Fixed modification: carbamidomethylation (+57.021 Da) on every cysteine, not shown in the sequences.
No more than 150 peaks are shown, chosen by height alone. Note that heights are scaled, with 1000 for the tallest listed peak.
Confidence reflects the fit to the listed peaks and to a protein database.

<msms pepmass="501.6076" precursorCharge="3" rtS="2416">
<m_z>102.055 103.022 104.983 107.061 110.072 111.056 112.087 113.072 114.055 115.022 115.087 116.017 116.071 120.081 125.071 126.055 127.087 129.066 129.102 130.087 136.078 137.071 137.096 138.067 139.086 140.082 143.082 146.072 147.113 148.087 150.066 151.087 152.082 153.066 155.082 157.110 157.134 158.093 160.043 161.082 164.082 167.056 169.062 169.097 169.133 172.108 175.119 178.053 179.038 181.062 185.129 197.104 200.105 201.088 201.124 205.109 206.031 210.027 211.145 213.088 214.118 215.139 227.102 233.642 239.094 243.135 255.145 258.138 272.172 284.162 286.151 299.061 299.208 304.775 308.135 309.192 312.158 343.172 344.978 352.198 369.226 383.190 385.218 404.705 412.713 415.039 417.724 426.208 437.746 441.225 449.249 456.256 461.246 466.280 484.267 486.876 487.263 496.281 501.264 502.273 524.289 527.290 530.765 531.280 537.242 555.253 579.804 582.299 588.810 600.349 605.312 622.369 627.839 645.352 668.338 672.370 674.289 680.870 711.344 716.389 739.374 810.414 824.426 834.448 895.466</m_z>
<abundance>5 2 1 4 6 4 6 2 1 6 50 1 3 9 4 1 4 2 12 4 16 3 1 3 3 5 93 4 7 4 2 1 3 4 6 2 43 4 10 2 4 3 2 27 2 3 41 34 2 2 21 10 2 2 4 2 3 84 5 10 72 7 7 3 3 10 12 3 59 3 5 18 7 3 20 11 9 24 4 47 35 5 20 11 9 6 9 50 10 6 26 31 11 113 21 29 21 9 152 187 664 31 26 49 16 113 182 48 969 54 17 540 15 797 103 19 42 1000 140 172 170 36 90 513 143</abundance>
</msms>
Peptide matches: {"AAALEGRPDVGPPPR": "99%"}
Modified residues: none | Matched intensity: 74% | Backbone bonds with an ion: 11 of 14 | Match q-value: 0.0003 | From protein: Uncharacterized protein (CHLRE_07g324750v5, A0A2K3DJB0) | Residues: 52-66 | Protein's organism: Chlamydomonas reinhardtii | Observed mass: 1501.801 Da | Residues the ladder does not order: G6-R7, P8-D9, V10-G11
Fragment ions: 175.12: y(1), 272.17: y(2), 369.23: y(3), 466.28: y(4), 233.64: y(4)²⁺, 622.37: y(6), 834.45: y(8), 417.72: y(8)²⁺, 524.29: y(10)²⁺, 588.81: y(11)²⁺, 645.35: y(12)²⁺, 680.87: y(13)²⁺, 716.39: y(14)²⁺, 143.08: b(2), 214.12: b(3), 441.23: b(9)²⁺, 157.11: y(1)-H2O, 158.09: y(1)-NH3, 255.15: y(2)-NH3, 352.20: y(3)-NH3, 449.25: y(4)-NH3, 487.26: y(9)-NH3²⁺, 579.80: y(11)-H2O²⁺, 125.07: b(2)-H2O, 309.19: b(4)-H2O, 115.09: a(2), 127.09: int. GP-CO, 155.08: int. GP, 157.13: int. AL-CO, 185.13: int. AL, 213.09: int. PD, 215.14: int. LE-CO, 243.14: int. LE, 312.16: int. PDV, 343.17: int. EGR, 426.21: int. GRPD, 456.26: int. LEGR, 102.06: imm. E, 112.09: imm. R-NH3

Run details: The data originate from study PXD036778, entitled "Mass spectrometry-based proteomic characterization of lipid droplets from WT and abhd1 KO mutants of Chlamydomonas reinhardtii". The sample was sourced from Chlamydomonas reinhardtii. Sample details: material: isolated lipid droplets; treatment: nitrogen starvation; genotype: abhd1-1 knockout. Enzyme: trypsin. Mass spectrometer: Q Exactive HF.